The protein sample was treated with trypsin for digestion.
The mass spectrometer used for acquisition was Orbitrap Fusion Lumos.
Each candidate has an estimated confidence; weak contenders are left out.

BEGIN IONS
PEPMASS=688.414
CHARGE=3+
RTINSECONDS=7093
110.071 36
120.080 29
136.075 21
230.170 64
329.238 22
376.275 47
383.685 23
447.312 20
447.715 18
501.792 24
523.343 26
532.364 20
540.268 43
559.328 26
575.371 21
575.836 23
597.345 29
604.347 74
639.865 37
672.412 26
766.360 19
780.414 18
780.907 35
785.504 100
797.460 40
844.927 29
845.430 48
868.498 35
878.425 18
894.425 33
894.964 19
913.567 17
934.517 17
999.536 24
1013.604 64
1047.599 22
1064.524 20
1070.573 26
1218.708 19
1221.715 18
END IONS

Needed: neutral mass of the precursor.
Multiplying (m/z − 1.00728) by 3 gives a neutral mass of 2062.220 Da.

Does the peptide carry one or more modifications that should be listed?
Yes. To report: a TMT 6/10/11-plex tag on the N-terminus and a TMT 6/10/11-plex tag on K15.

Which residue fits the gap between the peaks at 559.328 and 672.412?
Gap: 113.084 | Match: leucine or isoleucine (L/I) | Residue mass: 113.084

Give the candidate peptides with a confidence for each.
(tmt)-ISEILLDHGAPIQAK(tmt) [0.99]

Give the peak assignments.
110.071 -> immonium H; 230.170 -> whole tag; 376.275 -> y1; 447.312 -> y2; 559.328 -> b3; 575.371 -> y3; 575.836 -> b8^2; 604.347 -> b9^2; 639.865 -> b10^2; 672.412 -> b4; 913.567 -> y7; 1013.604 -> b7
Looks chimeric with: (tmt)-YM(ox)PEQVAMATVTALHR (3+, m/z 688.36): 540.268 -> b2; 597.345 -> y5; 766.360 -> b4; 797.460 -> y7; 868.498 -> y8; 894.425 -> b5; 999.536 -> y9; 1064.524 -> b7; 1070.573 -> y10